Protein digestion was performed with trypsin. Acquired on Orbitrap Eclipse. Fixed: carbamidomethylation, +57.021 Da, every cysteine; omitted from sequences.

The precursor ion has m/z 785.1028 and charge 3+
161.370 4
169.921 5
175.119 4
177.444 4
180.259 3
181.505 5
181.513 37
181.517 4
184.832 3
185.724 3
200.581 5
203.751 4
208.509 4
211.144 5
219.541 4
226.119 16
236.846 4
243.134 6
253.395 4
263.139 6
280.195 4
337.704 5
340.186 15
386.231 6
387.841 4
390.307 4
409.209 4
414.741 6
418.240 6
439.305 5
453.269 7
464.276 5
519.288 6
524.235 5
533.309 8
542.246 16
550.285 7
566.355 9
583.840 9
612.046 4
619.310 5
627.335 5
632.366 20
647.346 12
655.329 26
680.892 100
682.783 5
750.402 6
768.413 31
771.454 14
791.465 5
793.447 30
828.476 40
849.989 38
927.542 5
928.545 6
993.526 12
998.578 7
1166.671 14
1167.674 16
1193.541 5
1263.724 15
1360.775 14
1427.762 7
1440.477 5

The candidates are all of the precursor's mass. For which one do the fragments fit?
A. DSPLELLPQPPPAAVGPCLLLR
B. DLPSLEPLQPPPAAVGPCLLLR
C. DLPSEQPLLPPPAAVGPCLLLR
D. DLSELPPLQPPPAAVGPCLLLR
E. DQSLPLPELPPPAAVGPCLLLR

It's A: DSPLELLPQPPPAAVGPCLLLR. b and y ion matches: 21 for A, 18 for B, 17 for C, 18 for D and 16 for E.

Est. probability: 0.99
Fragment assignments: y1 = 175.119 | int PL = 211.144 | int PQ = 226.119 | int LE = 243.134 | y5++ = 337.704 | int PLE = 340.186 | y6++ = 386.231 | y7++ = 414.741 | int PLEL = 453.269 | y8++ = 464.276 | b5-H2O = 524.235 | int PPPAAV = 533.309 | b5 = 542.246 | int PLELL = 566.355 | y11++ = 583.840 | a6 = 627.335 | y12++ = 632.366 | b6 = 655.329 | y13++ = 680.892 | b7-H2O = 750.402 | b7 = 768.413 | y6 = 771.454 | y15++ = 793.447 | y7 = 828.476 | y16++ = 849.989 | y8 = 927.542 | y8 isotope = 928.545 | b9 = 993.526 | y9 = 998.578 | y11 = 1166.671 | y11 isotope = 1167.674 | y12 = 1263.724 | y13 = 1360.775